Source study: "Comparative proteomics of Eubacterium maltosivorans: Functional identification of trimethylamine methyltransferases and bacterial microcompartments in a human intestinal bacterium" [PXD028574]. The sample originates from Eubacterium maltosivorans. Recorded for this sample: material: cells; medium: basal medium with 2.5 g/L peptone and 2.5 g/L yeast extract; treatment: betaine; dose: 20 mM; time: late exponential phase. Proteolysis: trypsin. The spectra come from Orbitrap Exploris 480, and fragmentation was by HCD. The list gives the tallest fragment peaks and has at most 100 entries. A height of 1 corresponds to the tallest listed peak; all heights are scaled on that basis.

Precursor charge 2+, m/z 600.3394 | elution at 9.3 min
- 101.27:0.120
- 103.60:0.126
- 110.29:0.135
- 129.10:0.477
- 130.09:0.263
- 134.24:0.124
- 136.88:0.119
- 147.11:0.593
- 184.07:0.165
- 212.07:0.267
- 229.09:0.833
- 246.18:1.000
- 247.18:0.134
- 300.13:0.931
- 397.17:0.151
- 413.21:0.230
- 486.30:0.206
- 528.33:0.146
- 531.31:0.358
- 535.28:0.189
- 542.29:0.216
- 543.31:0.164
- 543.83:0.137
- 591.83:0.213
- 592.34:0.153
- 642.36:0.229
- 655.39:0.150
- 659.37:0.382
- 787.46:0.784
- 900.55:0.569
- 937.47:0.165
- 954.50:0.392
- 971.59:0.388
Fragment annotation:
m/z 129.10: y1-H2O
m/z 130.09: y1-NH3
m/z 147.11: y1
m/z 212.07: b2-NH3
m/z 229.09: b2
m/z 246.18: y2
m/z 300.13: b3
m/z 413.21: b4
m/z 486.30: y9++
m/z 531.31: y5
m/z 591.83: precursor-NH3++
m/z 659.37: y6
m/z 787.46: y7
m/z 900.55: y8
m/z 937.47: b9-NH3
m/z 954.50: b9
m/z 971.59: y9
Putative peptide: NNAIKQGLDVK
Match confidence: 99%
Mods: none; Formula: C51H90N16O17; Theoretical neutral mass: 1198.6670 Da; Cleavages seen: 7 of 10; Protein match: Glutamate decarboxylase (CPZ25_017700, A0A4P9CDW7); Location: 143-153; Protein's organism: Eubacterium maltosivorans; Measured neutral mass: 1198.664 Da; Order not shown by the fragments: G7-D9